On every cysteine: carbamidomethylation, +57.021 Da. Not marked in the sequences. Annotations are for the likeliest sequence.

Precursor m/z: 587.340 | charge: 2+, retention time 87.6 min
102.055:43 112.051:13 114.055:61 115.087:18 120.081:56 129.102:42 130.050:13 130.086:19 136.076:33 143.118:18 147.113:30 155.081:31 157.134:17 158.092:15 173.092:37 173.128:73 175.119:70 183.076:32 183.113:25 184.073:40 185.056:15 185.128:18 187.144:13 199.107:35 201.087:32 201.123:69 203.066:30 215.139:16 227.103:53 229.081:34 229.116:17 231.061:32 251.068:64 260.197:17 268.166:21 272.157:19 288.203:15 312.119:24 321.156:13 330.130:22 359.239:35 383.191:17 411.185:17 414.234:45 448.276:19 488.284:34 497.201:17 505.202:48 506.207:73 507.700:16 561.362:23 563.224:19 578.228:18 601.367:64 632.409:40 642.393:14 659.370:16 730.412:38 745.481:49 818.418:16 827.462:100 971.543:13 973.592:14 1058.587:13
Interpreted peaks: y1+ 147.113 | y2+ 260.197 | y4+ 448.276 | y5+ 561.362 | y7+ 745.481 | y9+ 973.592 | b2+ 201.087 | b3+ 330.130 | y1-H2O+ 129.102 | y1-NH3+ 130.086 | b2-H2O+ 183.076 | b3-H2O+ 312.119 | b4-H2O+ 411.185 | a1+ 102.055 | a2+ 173.092
Best hit: EAEVLALSTLK
Estimated probability: 99%
PTMs: none; Formula: C52H92N12O18; Bonds covered: 7 of 10; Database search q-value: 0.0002; Species: Chlorella vulgaris; Order not shown by the fragments: E1-A2, L5-A6, S8-T9

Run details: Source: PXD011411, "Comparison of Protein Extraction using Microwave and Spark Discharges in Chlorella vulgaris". The analysed material came from Chlorella vulgaris. Experimental condition: material: whole cells; treatment: spark discharge; extract: pellet; time: directly processed. The proteins had been digested by trypsin. Precursors were fragmented using HCD; instrument: Q Exactive.